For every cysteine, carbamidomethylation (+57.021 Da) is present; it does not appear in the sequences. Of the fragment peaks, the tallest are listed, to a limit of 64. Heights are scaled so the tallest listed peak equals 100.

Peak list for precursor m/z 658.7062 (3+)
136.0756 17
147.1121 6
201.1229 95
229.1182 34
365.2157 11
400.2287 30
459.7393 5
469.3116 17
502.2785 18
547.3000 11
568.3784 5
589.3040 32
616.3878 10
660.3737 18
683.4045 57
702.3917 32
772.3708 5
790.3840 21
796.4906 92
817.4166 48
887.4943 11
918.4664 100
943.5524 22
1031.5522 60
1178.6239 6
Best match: DIVKLNIFLTDLSHFAK, near certain
Molecular formula: C93H148N22O25
Precursor mass error: -0.9 ppm
Source protein: Aminoacrylate/iminopropionate hydrolase/deaminase (ridA, Q88C80)
Position in protein: 71-87
Residues whose order the peaks leave open: D1-I2, V3-N6, F15-A16
What each peak is:
147.11 → y1
201.12 → a2
229.12 → b2
365.22 → y3
459.74 → y8^2
469.31 → int. KLNI
502.28 → y4
589.30 → y5
683.40 → b6
702.39 → y6
796.49 → b7
817.42 → y7
918.47 → y8
943.55 → b8
1031.55 → y9
1178.62 → y10

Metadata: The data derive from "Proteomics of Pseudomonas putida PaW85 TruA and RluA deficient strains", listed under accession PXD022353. Species of origin: Pseudomonas putida KT2440. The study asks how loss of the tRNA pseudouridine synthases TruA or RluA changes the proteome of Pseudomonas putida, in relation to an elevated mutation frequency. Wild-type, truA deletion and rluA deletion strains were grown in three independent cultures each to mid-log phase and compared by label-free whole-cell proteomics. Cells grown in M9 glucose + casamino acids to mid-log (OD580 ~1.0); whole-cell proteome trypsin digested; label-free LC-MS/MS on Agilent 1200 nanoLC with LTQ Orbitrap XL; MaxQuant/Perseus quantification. Experimental condition: strain: PaW85 (KT2440 isogenic); material: whole cells; genotype: rluA deletion; medium: M9 glucose + casamino acids; time: mid-log phase. Digestion of the proteins employed trypsin. Instrument of acquisition: LTQ Orbitrap XL.